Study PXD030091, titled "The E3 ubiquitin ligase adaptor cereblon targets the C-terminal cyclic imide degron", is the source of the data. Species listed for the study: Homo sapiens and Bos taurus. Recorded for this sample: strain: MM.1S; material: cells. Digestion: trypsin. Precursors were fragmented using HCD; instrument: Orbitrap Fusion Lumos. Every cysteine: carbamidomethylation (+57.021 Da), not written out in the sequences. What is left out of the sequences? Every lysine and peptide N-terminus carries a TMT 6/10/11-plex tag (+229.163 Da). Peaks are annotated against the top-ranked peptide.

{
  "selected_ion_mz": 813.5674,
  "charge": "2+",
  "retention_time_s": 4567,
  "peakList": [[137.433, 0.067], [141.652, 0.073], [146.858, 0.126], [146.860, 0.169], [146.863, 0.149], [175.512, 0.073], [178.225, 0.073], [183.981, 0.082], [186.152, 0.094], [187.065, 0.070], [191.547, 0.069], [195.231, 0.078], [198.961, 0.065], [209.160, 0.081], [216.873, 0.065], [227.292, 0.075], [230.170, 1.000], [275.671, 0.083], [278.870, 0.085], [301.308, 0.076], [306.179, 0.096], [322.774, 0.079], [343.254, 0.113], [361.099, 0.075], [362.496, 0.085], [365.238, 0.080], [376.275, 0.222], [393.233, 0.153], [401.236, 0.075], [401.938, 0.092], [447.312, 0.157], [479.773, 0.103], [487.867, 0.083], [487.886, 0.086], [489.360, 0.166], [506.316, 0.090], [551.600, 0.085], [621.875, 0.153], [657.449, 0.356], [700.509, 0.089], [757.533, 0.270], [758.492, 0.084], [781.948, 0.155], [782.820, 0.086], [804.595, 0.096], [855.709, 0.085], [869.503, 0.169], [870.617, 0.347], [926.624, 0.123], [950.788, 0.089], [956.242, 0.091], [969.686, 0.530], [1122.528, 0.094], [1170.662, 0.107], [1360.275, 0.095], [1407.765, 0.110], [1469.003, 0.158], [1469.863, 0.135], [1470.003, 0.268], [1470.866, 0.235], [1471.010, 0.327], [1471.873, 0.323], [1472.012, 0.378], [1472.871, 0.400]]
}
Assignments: 376.275 [y_1] | 447.312 [y_2] | 657.449 [y_4] | 926.624 [y_7] | 343.254 [b_1] | 700.509 [b_2] | 757.533 [b_3] | 870.617 [b_4] | 969.686 [b_5] | 230.170 [tag ion]
Best hit: LKGIVPLAK, 99%
Elemental formula: C69[13C]12H143N14[15N]3O16 | Mass error: -0.6 ppm | Order not shown by the fragments: P6-L7